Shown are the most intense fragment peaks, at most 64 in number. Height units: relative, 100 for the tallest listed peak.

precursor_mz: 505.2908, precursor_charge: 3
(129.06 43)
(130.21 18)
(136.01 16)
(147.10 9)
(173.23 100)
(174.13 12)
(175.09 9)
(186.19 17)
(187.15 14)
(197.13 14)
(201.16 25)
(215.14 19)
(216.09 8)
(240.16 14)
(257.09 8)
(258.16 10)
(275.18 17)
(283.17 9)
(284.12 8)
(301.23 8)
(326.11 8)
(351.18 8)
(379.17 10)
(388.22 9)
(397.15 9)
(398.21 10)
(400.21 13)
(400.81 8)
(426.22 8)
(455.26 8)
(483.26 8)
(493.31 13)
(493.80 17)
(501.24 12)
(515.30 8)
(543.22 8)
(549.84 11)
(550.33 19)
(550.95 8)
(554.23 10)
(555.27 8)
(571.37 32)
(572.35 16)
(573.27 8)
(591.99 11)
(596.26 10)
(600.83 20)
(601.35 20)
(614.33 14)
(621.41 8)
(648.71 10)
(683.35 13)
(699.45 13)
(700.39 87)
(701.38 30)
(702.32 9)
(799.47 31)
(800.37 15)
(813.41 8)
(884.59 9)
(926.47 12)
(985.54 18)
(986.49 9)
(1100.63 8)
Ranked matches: {"TVITDGKVPTNIQK": "secure, 99%"}
Modified residues: none
Molecular formula: C66H116N18O22
Theoretical neutral mass: 1512.8512 Da
Precursor mass error: -0.4 ppm
Explained intensity: 47%
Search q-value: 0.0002
Protein match: Glutamate 5-kinase (proB, Q114A6)
Position in protein: 231-244
Peak labels:
147.10: y1
275.18: y2
388.22: y3
700.39: y6
351.18: y6++
799.47: y7
400.21: y7++
550.33: y10++
600.83: y11++
201.16: b2
129.06: y1-H2O
257.09: y2-H2O
258.16: y2-NH3
683.35: y6-NH3
455.26: y8-H2O++
397.15: b4-H2O
173.23: a2
701.38: y6 isotope
800.37: y7 isotope

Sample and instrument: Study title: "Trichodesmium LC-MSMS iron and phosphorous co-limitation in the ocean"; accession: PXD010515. The sample under study is from Trichodesmium erythraeum IMS101. Sample details: strain: IMS101. Digestion was done with trypsin. Instrument for these spectra: Orbitrap Fusion. Fragment m/z values are accurate only to about 0.5.